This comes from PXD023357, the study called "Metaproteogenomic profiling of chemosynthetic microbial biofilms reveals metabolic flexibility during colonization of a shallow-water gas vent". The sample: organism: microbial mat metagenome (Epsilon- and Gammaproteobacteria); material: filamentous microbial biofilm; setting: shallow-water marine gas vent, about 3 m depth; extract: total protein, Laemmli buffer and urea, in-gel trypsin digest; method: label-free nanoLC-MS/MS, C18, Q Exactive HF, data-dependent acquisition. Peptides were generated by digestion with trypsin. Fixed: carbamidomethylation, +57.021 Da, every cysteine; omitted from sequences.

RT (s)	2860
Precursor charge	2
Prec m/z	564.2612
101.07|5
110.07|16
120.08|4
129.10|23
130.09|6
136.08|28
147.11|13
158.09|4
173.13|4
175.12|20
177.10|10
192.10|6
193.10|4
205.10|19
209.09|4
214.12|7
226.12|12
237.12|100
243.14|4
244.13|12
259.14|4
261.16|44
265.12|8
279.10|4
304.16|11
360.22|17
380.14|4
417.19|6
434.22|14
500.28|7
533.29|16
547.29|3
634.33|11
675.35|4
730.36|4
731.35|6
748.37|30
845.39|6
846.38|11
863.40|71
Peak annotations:
ion	m/z
y1	175.12
y3	434.22
y4	533.29
y5	634.33
y6	748.37
y7	863.40
b2	265.12
b3	380.14
y1-NH3	158.09
y3-NH3	417.19
y6-H2O	730.36
y6-NH3	731.35
y7-H2O	845.39
y7-NH3	846.38
a2	237.12
internal YD	279.10
immonium Y	136.08
Best hit: TYDNTVCVR, 0.99
PTMs: only the fixed ones
Calculated mass: 1126.5077 Da
Precursor mass error: +0.1 ppm
Share of listed intensity explained: 59%
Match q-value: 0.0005
Stretches of unproven order: T1-Y2, C7-V8